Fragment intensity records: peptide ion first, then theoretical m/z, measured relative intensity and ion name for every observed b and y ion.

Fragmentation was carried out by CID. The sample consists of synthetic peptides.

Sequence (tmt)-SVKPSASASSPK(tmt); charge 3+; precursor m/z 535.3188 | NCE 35
mz 237.168 abund 5 [y2 2+]
mz 280.684 abund 20 [y3 2+]
mz 364.729 abund 1 [b5 2+]
mz 376.276 abund 4 [y1]
mz 400.247 abund 10 [b6 2+]
mz 403.234 abund 1 [y6 2+]
mz 443.763 abund 8 [b7 2+]
mz 473.328 abund 87 [y2]
mz 479.282 abund 29 [b8 2+]
mz 482.269 abund 1 [y8 2+]
mz 522.798 abund 100 [b9 2+]
mz 530.795 abund 4 [y9 2+]
mz 544.366 abund 13 [b3]
mz 560.361 abund 16 [y3]
mz 566.314 abund 100 [b10 2+]
mz 614.840 abund 1 [b11 2+]
mz 647.393 abund 22 [y4]
mz 718.430 abund 3 [y5]
mz 799.488 abund 2 [b6]
mz 805.462 abund 6 [y6]
mz 1131.621 abund 1 [b10]

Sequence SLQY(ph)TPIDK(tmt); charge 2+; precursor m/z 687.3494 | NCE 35
mz 329.182 abund 3 [b3]
mz 376.276 abund 20 [y1]
mz 401.747 abund 4 [y5 2+]
mz 491.303 abund 15 [y2]
mz 572.212 abund 19 [b4]
mz 587.291 abund 46 [y7 2+]
mz 604.387 abund 3 [y3]
mz 643.833 abund 2 [y8 2+]
mz 673.259 abund 32 [b5]
mz 701.440 abund 100 [y4]
mz 770.312 abund 1 [b6]
mz 802.487 abund 26 [y5]
mz 883.396 abund 6 [b7]
mz 998.423 abund 4 [b8]
mz 1045.517 abund 16 [y6]

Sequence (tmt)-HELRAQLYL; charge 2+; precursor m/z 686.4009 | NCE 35
mz 295.165 abund 5 [y2]
mz 367.229 abund 17 [b1]
mz 383.232 abund 8 [b4 2+]
mz 418.751 abund 15 [b5 2+]
mz 482.780 abund 26 [b6 2+]
mz 496.272 abund 35 [b2]
mz 536.308 abund 2 [y4]
mz 539.322 abund 31 [b7 2+]
mz 607.345 abund 35 [y5]
mz 609.356 abund 8 [b3]
mz 620.854 abund 100 [b8 2+]
mz 763.446 abund 8 [y6]
mz 765.457 abund 5 [b4]
mz 836.494 abund 2 [b5]
mz 876.530 abund 51 [y7]
mz 964.553 abund 5 [b6]
mz 1005.573 abund 21 [y8]
mz 1077.637 abund 7 [b7]
mz 1240.700 abund 1 [b8]

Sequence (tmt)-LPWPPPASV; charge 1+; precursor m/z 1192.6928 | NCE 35
mz 343.254 abund 3 [b1]
mz 373.208 abund 2 [y4]
mz 440.307 abund 3 [b2]
mz 470.261 abund 16 [y5]
mz 567.314 abund 100 [y6]
mz 626.386 abund 57 [b3]
mz 723.439 abund 5 [b4]
mz 753.393 abund 2 [y7]
mz 850.446 abund 19 [y8]
mz 988.582 abund 7 [b7]
mz 1075.614 abund 11 [b8]

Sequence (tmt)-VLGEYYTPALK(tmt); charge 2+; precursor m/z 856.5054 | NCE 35
mz 329.239 abund 34 [b1]
mz 376.276 abund 39 [y1]
mz 442.323 abund 25 [b2]
mz 489.360 abund 22 [y2]
mz 499.344 abund 14 [b3]
mz 560.397 abund 5 [y3]
mz 628.387 abund 50 [b4]
mz 657.450 abund 100 [y4]
mz 692.390 abund 2 [y10 2+]
mz 758.497 abund 36 [y5]
mz 791.450 abund 35 [b5]
mz 921.561 abund 26 [y6]
mz 954.513 abund 29 [b6]
mz 1055.561 abund 37 [b7]
mz 1084.624 abund 22 [y7]
mz 1152.614 abund 1 [b8]
mz 1213.667 abund 4 [y8]
mz 1223.651 abund 6 [b9]
mz 1270.688 abund 12 [y9]
mz 1336.735 abund 4 [b10]
mz 1383.772 abund 9 [y10]

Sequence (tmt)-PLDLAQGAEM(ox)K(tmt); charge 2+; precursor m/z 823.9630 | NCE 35
mz 376.276 abund 6 [y1]
mz 440.307 abund 9 [b2]
mz 523.311 abund 7 [y2]
mz 555.334 abund 100 [b3]
mz 652.354 abund 3 [y3]
mz 668.418 abund 18 [b4]
mz 723.391 abund 3 [y4]
mz 739.455 abund 22 [b5]
mz 780.412 abund 15 [y5]
mz 867.514 abund 22 [b6]
mz 908.471 abund 7 [y6]
mz 924.535 abund 7 [b7]
mz 979.508 abund 13 [y7]
mz 995.572 abund 8 [b8]
mz 1092.592 abund 52 [y8]
mz 1124.615 abund 18 [b9]
mz 1207.619 abund 11 [y9]
mz 1271.650 abund 3 [b10]
mz 1320.703 abund 2 [y10]

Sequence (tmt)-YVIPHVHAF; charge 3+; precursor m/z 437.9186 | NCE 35
mz 166.086 abund 23 [y1]
mz 237.123 abund 23 [y2]
mz 305.658 abund 4 [y5 2+]
mz 354.185 abund 100 [y6 2+]
mz 374.182 abund 7 [y3]
mz 393.234 abund 5 [b1]
mz 410.727 abund 2 [y7 2+]
mz 420.252 abund 19 [b5 2+]
mz 469.787 abund 15 [b6 2+]
mz 473.251 abund 14 [y4]
mz 492.302 abund 88 [b2]
mz 538.316 abund 83 [b7 2+]
mz 573.835 abund 55 [b8 2+]
mz 605.386 abund 65 [b3]
mz 610.310 abund 14 [y5]
mz 702.439 abund 1 [b4]
mz 707.362 abund 53 [y6]
mz 839.498 abund 3 [b5]
mz 938.566 abund 9 [b6]

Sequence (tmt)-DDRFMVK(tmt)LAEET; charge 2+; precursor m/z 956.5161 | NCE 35
mz 345.197 abund 7 [b1]
mz 460.224 abund 8 [b2]
mz 616.325 abund 3 [b3]
mz 675.884 abund 9 [b7 2+]
mz 726.908 abund 24 [y10 2+]
mz 732.426 abund 16 [b8 2+]
mz 763.394 abund 2 [b4]
mz 767.944 abund 14 [b9 2+]
mz 784.421 abund 100 [y11 2+]
mz 832.466 abund 45 [b10 2+]
mz 894.434 abund 5 [b5]
mz 896.987 abund 96 [b11 2+]
mz 919.530 abund 7 [y6]
mz 993.503 abund 3 [b6]
mz 1018.598 abund 3 [y7]
mz 1149.639 abund 2 [y8]
mz 1296.707 abund 5 [y9]
mz 1452.808 abund 5 [y10]
mz 1567.835 abund 6 [y11]

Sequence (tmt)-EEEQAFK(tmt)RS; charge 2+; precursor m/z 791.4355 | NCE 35
mz 359.213 abund 15 [b1]
mz 483.290 abund 14 [y6 2+]
mz 488.255 abund 25 [b2]
mz 547.811 abund 25 [y7 2+]
mz 612.333 abund 46 [y8 2+]
mz 617.298 abund 33 [b3]
mz 619.409 abund 8 [y3]
mz 660.864 abund 11 [b7 2+]
mz 738.914 abund 100 [b8 2+]
mz 745.357 abund 14 [b4]
mz 766.477 abund 11 [y4]
mz 816.394 abund 10 [b5]
mz 837.514 abund 10 [y5]
mz 963.462 abund 7 [b6]
mz 965.573 abund 32 [y6]
mz 1094.616 abund 21 [y7]
mz 1223.658 abund 14 [y8]
mz 1320.720 abund 7 [b7]

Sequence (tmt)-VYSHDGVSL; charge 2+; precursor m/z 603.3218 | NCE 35
mz 219.134 abund 3 [y2]
mz 329.239 abund 1 [b1]
mz 358.700 abund 6 [b4 2+]
mz 416.214 abund 31 [b5 2+]
mz 444.724 abund 91 [b6 2+]
mz 490.251 abund 2 [y5]
mz 492.302 abund 3 [b2]
mz 494.258 abund 100 [b7 2+]
mz 537.775 abund 50 [b8 2+]
mz 579.334 abund 6 [b3]
mz 627.310 abund 1 [y6]
mz 716.393 abund 13 [b4]
mz 831.420 abund 7 [b5]
mz 888.441 abund 2 [b6]
mz 987.510 abund 3 [b7]

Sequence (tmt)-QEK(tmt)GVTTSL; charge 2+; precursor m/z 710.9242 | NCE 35
mz 219.134 abund 1 [y2]
mz 358.229 abund 8 [b1]
mz 451.279 abund 14 [b4 2+]
mz 487.271 abund 45 [b2]
mz 500.813 abund 35 [b5 2+]
mz 551.337 abund 32 [b6 2+]
mz 601.861 abund 51 [b7 2+]
mz 645.377 abund 100 [b8 2+]
mz 844.529 abund 5 [b3]
mz 901.551 abund 2 [b4]
mz 934.577 abund 14 [y7]
mz 1000.619 abund 8 [b5]
mz 1063.620 abund 11 [y8]
mz 1101.667 abund 2 [b6]

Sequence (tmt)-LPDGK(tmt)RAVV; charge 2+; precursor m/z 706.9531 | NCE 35
mz 343.254 abund 35 [b1]
mz 429.790 abund 82 [y6 2+]
mz 440.307 abund 1 [b2]
mz 444.293 abund 2 [y4]
mz 485.310 abund 2 [b5 2+]
mz 487.303 abund 1 [y7 2+]
mz 535.830 abund 27 [y8 2+]
mz 555.334 abund 93 [b3]
mz 563.361 abund 16 [b6 2+]
mz 598.879 abund 16 [b7 2+]
mz 612.355 abund 2 [b4]
mz 648.414 abund 51 [b8 2+]
mz 858.572 abund 100 [y6]
mz 969.613 abund 1 [b5]
mz 973.599 abund 2 [y7]
mz 1070.652 abund 64 [y8]

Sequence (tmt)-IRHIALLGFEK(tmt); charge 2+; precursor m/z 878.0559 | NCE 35
mz 343.254 abund 17 [b1]
mz 376.276 abund 100 [y1]
mz 410.771 abund 1 [b5 2+]
mz 467.313 abund 6 [b6 2+]
mz 499.355 abund 25 [b2]
mz 505.318 abund 24 [y2]
mz 552.366 abund 7 [b8 2+]
mz 560.352 abund 6 [y8 2+]
mz 625.900 abund 6 [b9 2+]
mz 628.882 abund 7 [y9 2+]
mz 636.414 abund 26 [b3]
mz 652.387 abund 25 [y3]
mz 690.422 abund 35 [b10 2+]
mz 706.932 abund 29 [y10 2+]
mz 709.408 abund 89 [y4]
mz 749.498 abund 28 [b4]
mz 820.535 abund 33 [b5]
mz 822.492 abund 58 [y5]
mz 933.620 abund 28 [b6]
mz 935.576 abund 36 [y6]
mz 1006.613 abund 49 [y7]
mz 1046.704 abund 47 [b7]
mz 1103.725 abund 18 [b8]
mz 1119.698 abund 51 [y8]
mz 1250.793 abund 24 [b9]
mz 1256.756 abund 79 [y9]
mz 1379.836 abund 88 [b10]
mz 1412.858 abund 15 [y10]

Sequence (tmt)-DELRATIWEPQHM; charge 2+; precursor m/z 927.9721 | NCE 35
mz 287.117 abund 12 [y2]
mz 345.197 abund 16 [b1]
mz 458.258 abund 4 [b6 2+]
mz 474.240 abund 8 [b2]
mz 512.229 abund 31 [y4]
mz 514.801 abund 2 [b7 2+]
mz 587.324 abund 3 [b3]
mz 607.840 abund 3 [b8 2+]
mz 641.271 abund 4 [y5]
mz 672.361 abund 19 [b9 2+]
mz 691.356 abund 1 [y11 2+]
mz 720.888 abund 8 [b10 2+]
mz 743.425 abund 8 [b4]
mz 755.877 abund 7 [y12 2+]
mz 784.917 abund 45 [b11 2+]
mz 814.462 abund 4 [b5]
mz 827.350 abund 13 [y6]
mz 853.447 abund 96 [b12 2+]
mz 915.510 abund 5 [b6]
mz 940.435 abund 3 [y7]
mz 1028.594 abund 19 [b7]
mz 1041.482 abund 3 [y8]
mz 1112.519 abund 4 [y9]
mz 1214.673 abund 25 [b8]
mz 1268.620 abund 5 [y10]
mz 1343.716 abund 100 [b9]
mz 1381.704 abund 9 [y11]
mz 1440.768 abund 2 [b10]
mz 1510.747 abund 11 [y12]
mz 1568.827 abund 21 [b11]